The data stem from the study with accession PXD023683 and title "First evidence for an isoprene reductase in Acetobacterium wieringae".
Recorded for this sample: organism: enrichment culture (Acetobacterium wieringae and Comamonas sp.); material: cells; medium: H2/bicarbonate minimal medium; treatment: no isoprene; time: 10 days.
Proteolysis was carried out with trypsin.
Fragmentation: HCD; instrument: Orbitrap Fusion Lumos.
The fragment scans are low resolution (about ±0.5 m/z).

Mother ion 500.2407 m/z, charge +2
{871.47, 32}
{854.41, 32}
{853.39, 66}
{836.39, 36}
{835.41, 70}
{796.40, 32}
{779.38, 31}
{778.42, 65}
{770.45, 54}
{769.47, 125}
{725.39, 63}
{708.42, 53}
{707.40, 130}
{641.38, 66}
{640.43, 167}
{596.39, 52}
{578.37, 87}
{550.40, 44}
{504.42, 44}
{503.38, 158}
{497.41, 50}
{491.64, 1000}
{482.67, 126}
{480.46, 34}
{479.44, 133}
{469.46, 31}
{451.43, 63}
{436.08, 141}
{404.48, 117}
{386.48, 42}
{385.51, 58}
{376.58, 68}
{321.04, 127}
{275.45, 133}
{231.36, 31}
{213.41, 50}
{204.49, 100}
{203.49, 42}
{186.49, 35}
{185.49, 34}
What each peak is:
ion	m/z
y3	275.45
y4	404.48
y5	503.38
y6	640.43
y6^2+	321.04
y7	769.47
y8^2+	436.08
b4	497.41
b5	596.39
b6	725.39
b7	796.40
b8	853.39
b5-18	578.37
b6-18	707.40
b7-18	778.42
b8-18	835.41
prec-18^2+	491.64
y5 isotope	504.42
y6 isotope	641.38
b6-18 isotope	708.42
y7 isotope	770.45
b7-18 isotope	779.38
b8-18 isotope	836.39
b8 isotope	854.41
Call: ETEHVEAGK 99%
Precursor mass error: -0.0 ppm
Explained intensity: 76%
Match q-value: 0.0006
Observed mass: 998.467 Da
Order taken from the database: none